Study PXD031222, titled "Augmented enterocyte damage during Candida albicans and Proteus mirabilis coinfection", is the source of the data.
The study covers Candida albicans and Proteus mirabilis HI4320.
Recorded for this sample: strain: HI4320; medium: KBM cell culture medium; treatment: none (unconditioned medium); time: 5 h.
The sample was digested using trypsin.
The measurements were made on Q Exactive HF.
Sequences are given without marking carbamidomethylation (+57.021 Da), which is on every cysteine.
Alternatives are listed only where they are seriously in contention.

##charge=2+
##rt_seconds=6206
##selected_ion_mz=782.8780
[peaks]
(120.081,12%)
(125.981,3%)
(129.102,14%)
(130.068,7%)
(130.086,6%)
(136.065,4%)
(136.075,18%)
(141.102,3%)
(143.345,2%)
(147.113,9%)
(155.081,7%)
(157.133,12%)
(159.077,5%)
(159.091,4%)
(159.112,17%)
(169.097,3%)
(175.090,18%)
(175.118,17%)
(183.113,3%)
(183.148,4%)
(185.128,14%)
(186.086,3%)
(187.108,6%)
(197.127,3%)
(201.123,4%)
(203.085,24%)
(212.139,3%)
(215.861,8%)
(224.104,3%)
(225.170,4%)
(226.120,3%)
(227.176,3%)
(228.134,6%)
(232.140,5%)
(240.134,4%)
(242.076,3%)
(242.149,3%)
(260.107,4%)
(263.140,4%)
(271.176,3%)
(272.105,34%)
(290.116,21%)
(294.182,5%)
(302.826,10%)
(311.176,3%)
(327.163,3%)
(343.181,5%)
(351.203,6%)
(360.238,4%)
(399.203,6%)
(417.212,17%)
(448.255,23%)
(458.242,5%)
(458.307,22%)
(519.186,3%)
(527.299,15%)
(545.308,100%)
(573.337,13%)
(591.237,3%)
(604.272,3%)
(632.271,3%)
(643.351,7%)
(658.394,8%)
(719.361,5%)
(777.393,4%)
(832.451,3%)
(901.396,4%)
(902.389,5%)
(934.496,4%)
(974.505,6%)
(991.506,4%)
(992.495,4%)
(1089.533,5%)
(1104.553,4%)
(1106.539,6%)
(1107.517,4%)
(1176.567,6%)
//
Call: MASVSN(+0.98)GMQLPPGFK (almost certain, 99%)
Chemical formula: C68H109N17O21S2
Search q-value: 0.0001
Protein match: Nucleoid-associated protein PMI0140 (PMI0140, B4EU78)
Order not shown by the fragments: M1-A2, G7-Q9
Assignments: immonium F at 120.081, y(1)-H2O at 129.102, y(1)-NH3 at 130.086, y(1) at 147.113, PG internal at 155.081, AS internal at 159.077, SV-CO internal at 159.112, SV-H2O internal at 169.097, a(2) at 175.090, SV internal at 187.108, b(2) at 203.085, QL internal at 242.149, MQ internal at 260.107, b(3)-H2O at 272.105, b(3) at 290.116, y(2) at 294.182, y(3) at 351.203, PPGF internal at 399.203, y(4) at 448.255, y(5) at 545.308, b(6) at 591.237, y(6) at 658.394, y(9) at 974.505, y(10) at 1089.533, y(11) at 1176.567